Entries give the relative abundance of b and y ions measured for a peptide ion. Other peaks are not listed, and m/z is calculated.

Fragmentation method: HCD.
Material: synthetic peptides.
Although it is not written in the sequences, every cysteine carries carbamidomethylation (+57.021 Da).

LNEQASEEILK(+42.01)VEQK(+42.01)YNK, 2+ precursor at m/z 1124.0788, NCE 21
147.11 (5.0) (y1)
228.13 (7.0) (b2)
261.16 (25.0) (y2)
357.18 (7.0) (b3)
424.22 (28.0) (y3)
485.24 (13.0) (b4)
556.27 (23.0) (b5)
594.32 (25.0) (y4)
643.30 (8.0) (b6)
722.38 (30.0) (y5)
772.35 (9.0) (b7)
851.43 (100.0) (y6)
901.39 (22.0) (b8)
912.47 (1.0) (b15++)
945.99 (7.0) (y15++)
950.49 (82.0) (y7)
1010.52 (13.0) (y16++)
1014.47 (40.0) (b9)
1051.03 (2.0) (b17++)
1067.54 (2.0) (y17++)
1120.60 (75.0) (y8)
1127.56 (32.0) (b10)
1233.68 (60.0) (y9)
1297.66 (41.0) (b11)
1346.77 (24.0) (y10)
1396.73 (33.0) (b12)
1475.81 (17.0) (y11)
1525.77 (10.0) (b13)
1604.85 (11.0) (y12)
1653.83 (5.0) (b14)
1691.89 (20.0) (y13)
1762.92 (8.0) (y14)
1823.94 (4.0) (b15)

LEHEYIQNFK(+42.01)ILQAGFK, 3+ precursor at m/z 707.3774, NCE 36
147.11 (18.0) (y1)
243.13 (2.0) (b2)
294.18 (15.0) (y2)
351.20 (36.0) (y3)
380.19 (26.0) (b3)
422.24 (63.0) (y4)
509.24 (58.0) (b4)
547.32 (4.0) (y9++)
550.30 (31.0) (y5)
663.38 (92.0) (y6)
672.30 (81.0) (b5)
776.47 (100.0) (y7)
785.38 (57.0) (b6)
885.46 (2.0) (b14++)
913.44 (27.0) (b7)
946.57 (45.0) (y8)
1027.48 (21.0) (b8)
1093.64 (11.0) (y9)
1174.55 (37.0) (b9)
1207.68 (5.0) (y10)
1344.66 (4.0) (b10)

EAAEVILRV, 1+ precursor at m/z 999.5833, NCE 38
201.09 (68.0) (b2)
272.12 (48.0) (b3)
274.19 (10.0) (y2)
387.27 (8.0) (y3)
401.17 (100.0) (b4)
500.24 (61.0) (b5)
500.36 (26.0) (y4)
599.42 (23.0) (y5)
613.32 (17.0) (b6)
870.54 (16.0) (y8)
882.50 (33.0) (b8)

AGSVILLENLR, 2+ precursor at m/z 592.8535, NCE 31
129.07 (2.0) (b2)
175.12 (5.0) (y1)
216.10 (16.0) (b3)
288.20 (2.0) (y2)
315.17 (23.0) (b4)
402.25 (11.0) (y3)
428.25 (14.0) (b5)
435.77 (2.0) (y7++)
531.29 (30.0) (y4)
541.33 (3.0) (b6)
644.37 (63.0) (y5)
757.46 (100.0) (y6)
870.54 (73.0) (y7)
969.61 (5.0) (y8)
1056.64 (2.0) (y9)